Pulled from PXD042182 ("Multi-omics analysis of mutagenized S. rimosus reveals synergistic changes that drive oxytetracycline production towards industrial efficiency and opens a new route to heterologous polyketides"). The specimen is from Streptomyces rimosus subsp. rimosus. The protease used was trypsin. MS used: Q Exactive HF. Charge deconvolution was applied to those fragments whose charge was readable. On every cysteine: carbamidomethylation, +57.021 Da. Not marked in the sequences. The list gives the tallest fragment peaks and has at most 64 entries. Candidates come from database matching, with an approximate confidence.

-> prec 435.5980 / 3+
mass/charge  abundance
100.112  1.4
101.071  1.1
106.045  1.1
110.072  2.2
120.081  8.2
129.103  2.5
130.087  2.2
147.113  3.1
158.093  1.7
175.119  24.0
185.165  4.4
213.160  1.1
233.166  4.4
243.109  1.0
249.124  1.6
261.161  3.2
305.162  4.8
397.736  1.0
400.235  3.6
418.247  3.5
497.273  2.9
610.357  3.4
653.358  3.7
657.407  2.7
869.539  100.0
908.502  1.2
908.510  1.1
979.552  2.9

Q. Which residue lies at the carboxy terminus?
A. Residue: arginine (R).

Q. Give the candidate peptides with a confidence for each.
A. IVIAGGHGQIALR (99%)

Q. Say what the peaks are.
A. 101.071 (immonium Q); 110.072 (immonium H); 158.093 (y1-NH3); 175.119 (y1); 185.165 (a2); 213.160 (b2); 397.736 (y7²⁺); 657.407 (y6); 908.510 (y9); 979.552 (y10)

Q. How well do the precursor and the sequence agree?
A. Theory gives m/z 435.5981; the error is then -0.2 ppm.